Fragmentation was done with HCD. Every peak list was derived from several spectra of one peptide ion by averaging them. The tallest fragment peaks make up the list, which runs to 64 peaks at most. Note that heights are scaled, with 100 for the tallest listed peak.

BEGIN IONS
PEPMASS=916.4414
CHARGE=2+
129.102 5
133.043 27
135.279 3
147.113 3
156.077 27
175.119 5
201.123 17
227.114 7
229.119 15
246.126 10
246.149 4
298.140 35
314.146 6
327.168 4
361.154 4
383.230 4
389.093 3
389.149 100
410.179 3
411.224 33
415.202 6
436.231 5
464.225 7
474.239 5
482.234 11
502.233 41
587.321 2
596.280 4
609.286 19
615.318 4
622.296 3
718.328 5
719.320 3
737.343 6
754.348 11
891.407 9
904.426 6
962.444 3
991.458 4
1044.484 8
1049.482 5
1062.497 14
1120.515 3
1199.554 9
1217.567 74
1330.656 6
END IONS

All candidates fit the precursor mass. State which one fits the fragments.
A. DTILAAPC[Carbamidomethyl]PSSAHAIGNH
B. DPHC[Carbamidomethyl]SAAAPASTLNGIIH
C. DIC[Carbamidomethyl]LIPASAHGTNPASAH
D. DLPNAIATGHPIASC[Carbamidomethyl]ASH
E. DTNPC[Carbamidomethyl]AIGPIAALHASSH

It is C, DIC[Carbamidomethyl]LIPASAHGTNPASAH. Count the b and y ions that match: 1 for A, 1 for B, 17 for C, 3 for D and 2 for E.

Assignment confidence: 99%
Marked peaks: 133.043 = C(cam) immonium; 156.077 = y1; 201.123 = a2; 227.114 = y2; 229.119 = b2; 314.146 = y3; 327.168 = internal PASA; 361.154 = a3; 389.149 = b3; 410.179 = internal HGTN; 464.225 = y5-H2O; 474.239 = a4; 482.234 = y5; 502.233 = b4; 587.321 = a5; 596.280 = y6; 609.286 = y13 2+; 615.318 = b5; 754.348 = y8; 891.407 = y9; 962.444 = y10; 1049.482 = y11; 1120.515 = y12; 1199.554 = y13-H2O; 1217.567 = y13; 1330.656 = y14